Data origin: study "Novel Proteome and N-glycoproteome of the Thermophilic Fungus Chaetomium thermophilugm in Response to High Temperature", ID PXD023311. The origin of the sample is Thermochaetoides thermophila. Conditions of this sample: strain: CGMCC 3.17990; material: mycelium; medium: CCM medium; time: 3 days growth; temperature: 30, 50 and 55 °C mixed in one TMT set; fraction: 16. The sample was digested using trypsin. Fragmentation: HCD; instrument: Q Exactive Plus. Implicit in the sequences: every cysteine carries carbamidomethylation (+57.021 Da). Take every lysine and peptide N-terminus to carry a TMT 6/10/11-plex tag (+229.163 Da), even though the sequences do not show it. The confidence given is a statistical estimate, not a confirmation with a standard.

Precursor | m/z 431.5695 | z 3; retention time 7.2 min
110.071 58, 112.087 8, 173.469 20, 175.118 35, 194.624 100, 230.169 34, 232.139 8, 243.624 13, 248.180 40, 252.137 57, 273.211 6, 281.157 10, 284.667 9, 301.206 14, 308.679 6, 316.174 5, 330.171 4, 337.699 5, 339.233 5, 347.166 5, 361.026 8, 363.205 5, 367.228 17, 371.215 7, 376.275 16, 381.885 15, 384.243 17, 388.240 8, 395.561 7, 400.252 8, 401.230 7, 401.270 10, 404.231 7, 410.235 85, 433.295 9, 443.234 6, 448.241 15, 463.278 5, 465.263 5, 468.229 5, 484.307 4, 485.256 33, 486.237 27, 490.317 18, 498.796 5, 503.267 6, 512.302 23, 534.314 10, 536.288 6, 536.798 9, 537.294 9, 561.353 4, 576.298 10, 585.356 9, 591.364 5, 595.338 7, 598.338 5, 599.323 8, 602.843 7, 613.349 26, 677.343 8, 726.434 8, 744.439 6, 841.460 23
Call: AM[Oxidation]QTLN[Deamidated]GRR (99%)
Modified residues: oxidation on M2 and deamidation on N6
Elemental formula: C49[13C]4H94N17[15N]O17S
Calculated monoisotopic mass: 1291.6870 Da
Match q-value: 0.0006
From protein: Putative polyadenylated RNA protein (CTHT_0071140, G0SFK3)
Species: Chaetomium thermophilum
Identified fragments:
112.087 → R-NH3 immonium
175.118 → y1
194.624 → y3 2+
230.169 → whole tag
243.624 → y4-NH3 2+
252.137 → y4 2+
273.211 → a1
301.206 → b1
308.679 → y5 2+
371.215 → y3-NH3
384.243 → b2-CH4SO
388.240 → y3
410.235 → precursor-CH4SO 3+
448.241 → b2
485.256 → y4-H2O
486.237 → y4-NH3
503.267 → y4
512.302 → b3-CH4SO
576.298 → b3
599.323 → y5-NH3
613.349 → b4-CH4SO
677.343 → b4
726.434 → b5-CH4SO
841.460 → b6-CH4SO